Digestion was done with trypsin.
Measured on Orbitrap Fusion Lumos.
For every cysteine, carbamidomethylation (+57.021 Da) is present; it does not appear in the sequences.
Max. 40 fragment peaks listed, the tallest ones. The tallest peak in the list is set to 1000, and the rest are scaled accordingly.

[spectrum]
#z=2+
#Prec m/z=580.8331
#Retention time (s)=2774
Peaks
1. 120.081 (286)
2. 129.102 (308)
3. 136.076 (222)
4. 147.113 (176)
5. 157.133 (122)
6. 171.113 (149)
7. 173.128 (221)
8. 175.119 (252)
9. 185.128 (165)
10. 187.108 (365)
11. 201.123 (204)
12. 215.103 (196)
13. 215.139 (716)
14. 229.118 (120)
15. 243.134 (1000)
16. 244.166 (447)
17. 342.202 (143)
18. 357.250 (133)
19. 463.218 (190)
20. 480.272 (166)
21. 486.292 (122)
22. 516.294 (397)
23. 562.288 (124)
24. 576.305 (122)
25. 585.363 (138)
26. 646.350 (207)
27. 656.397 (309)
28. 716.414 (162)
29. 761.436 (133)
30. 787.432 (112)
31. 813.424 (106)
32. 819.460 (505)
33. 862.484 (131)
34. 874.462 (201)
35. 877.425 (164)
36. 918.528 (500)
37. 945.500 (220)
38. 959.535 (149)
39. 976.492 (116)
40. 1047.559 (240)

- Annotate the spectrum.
  243.13 [b2] | 215.14 [a2] | 819.46 [y7] | 918.53 [y8] | 244.17 [y2] | 656.40 [y6] | 129.10 [y1-H2O] | 136.08 [imm Y] | 201.12 [int EV-CO] | 463.22 [int EVYA] | 147.11 [y1] | 171.11 [int AV] | 342.20 [b3] | 585.36 [y5] | 357.25 [y3] | 576.31 [b5] | 486.29 [y4] | 229.12 [int EV]

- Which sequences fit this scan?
  IEVYAVELPK
ID confidence: firm
Other possibilities: n/a